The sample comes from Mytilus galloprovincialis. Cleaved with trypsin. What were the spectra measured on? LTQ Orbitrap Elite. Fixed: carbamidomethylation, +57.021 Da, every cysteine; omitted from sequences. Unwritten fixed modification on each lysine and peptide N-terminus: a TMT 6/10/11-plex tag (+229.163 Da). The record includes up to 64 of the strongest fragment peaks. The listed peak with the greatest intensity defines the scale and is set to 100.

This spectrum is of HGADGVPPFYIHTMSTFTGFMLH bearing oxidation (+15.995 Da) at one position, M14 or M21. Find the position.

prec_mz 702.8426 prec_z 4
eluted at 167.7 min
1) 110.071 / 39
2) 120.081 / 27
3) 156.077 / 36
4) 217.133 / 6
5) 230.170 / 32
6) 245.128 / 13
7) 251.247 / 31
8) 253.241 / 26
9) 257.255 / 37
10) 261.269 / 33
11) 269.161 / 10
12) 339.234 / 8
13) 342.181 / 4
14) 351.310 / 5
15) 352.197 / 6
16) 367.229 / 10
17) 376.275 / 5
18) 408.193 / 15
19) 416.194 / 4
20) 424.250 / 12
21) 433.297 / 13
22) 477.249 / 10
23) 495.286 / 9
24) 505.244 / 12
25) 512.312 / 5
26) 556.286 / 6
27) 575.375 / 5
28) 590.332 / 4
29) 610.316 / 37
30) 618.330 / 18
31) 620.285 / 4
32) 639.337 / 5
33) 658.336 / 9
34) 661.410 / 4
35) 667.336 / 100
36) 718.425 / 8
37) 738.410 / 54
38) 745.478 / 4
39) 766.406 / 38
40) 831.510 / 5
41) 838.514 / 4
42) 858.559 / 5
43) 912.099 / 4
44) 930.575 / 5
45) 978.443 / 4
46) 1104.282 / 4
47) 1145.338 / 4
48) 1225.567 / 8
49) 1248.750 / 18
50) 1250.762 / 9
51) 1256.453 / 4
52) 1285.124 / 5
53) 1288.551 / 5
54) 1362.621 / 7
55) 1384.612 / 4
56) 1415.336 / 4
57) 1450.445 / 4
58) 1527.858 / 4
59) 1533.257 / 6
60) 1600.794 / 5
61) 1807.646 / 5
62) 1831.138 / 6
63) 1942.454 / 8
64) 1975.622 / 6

The ions y3 at 416.194 and y5 at 620.285 fit M21 and not M14. The position is M21, as in HGADGVPPFYIHTMSTFTGFM(+15.99)LH.

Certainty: 0.98
Peak labels:
110.071 imm. H
120.081 imm. F
156.077 y1
230.170 cleaved tag
269.161 y2
339.234 a1
342.181 int PPF
352.197 y3-CH4SO
367.229 b1
408.193 int PFY
416.194 y3
424.250 b2
495.286 b3
505.244 int PPFY
556.286 y5-CH4SO
610.316 b4
618.330 int PPFYI
620.285 y5
639.337 a5
658.336 int PFYIH
667.336 b5
738.410 a6
766.406 b6